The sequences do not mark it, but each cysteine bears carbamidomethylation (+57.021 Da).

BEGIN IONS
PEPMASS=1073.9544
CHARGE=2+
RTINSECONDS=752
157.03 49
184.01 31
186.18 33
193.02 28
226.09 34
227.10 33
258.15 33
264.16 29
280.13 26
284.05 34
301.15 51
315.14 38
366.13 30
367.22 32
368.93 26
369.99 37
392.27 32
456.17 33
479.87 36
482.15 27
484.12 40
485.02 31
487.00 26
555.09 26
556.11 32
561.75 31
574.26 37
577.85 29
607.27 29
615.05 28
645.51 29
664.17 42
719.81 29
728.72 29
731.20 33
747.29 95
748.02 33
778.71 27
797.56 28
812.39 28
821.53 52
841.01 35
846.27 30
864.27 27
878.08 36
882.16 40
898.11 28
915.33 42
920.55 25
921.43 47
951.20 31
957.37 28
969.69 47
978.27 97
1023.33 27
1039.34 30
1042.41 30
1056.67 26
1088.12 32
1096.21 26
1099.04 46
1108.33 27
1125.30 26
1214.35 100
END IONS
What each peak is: 1214.35: b11 | 747.29: y7 | 157.03: a2 | 369.99: b4 | 645.51: y12^2+ | 264.16: y3 | 193.02: y2 | 957.37: a9
Peptide: ALQGDEENKNDDAPEEQASS
Conf.: probable
Theoretical neutral mass: 2145.8934 Da
Mass error: +0.4 ppm
Backbone bonds with an ion: 6 of 19
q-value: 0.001
Precursor neutral mass: 2145.894 Da
Stretches of unproven order: A1-G4, D5-N8, K9-D11, D12-A13, P14-Q17

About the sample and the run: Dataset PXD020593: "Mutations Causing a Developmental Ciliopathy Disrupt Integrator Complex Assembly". Organisms in this study: Drosophila melanogaster and Homo sapiens. Digest: trypsin. Analysis was carried out on Orbitrap Fusion. Fragments were measured at unit resolution, so match them within 0.5 m/z.